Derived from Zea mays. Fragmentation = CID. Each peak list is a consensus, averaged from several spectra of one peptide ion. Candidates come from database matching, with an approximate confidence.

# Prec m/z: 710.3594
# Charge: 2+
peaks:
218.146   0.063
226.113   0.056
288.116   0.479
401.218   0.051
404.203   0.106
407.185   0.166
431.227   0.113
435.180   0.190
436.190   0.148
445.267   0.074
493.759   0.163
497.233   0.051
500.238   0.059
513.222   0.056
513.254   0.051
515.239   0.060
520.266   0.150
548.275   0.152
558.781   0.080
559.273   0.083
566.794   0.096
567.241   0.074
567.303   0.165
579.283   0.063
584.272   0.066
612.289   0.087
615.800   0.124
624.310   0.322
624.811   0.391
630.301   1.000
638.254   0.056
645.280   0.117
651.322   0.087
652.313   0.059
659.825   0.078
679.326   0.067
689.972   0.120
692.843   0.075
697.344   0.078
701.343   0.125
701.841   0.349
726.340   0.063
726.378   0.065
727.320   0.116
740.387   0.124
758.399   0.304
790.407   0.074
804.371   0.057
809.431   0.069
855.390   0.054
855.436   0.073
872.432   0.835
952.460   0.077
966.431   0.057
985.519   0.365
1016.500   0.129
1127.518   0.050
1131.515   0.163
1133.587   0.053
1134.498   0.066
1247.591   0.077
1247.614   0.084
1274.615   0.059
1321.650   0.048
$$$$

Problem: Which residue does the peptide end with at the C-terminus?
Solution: Lysine (K)

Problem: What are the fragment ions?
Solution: 218.146 (y2), 288.116 (b3), 404.203 (y4), 407.185 (a4), 435.180 (b4), 500.238 (b9-NH3²⁺), 515.239 (y5-H2O), 520.266 (a5), 548.275 (b5), 566.794 (y10²⁺), 612.289 (y6-H2O), 615.800 (y11-NH3²⁺), 624.310 (y11²⁺), 624.811 (y11²⁺ M+1), 630.301 (y6), 645.280 (b6-NH3), 651.322 (y12-NH3²⁺), 659.825 (y12²⁺), 701.343 (p-H2O²⁺), 701.841 (p-NH3²⁺), 740.387 (y7-H2O), 758.399 (y7), 790.407 (b7), 872.432 (y8), 985.519 (y9), 1016.500 (b9), 1131.515 (b10), 1247.614 (y11)

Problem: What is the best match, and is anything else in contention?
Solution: TADFINKPEDAAK
Confidence in the match: high

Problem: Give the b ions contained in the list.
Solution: b3, b4, b5, b7, b9 and b10.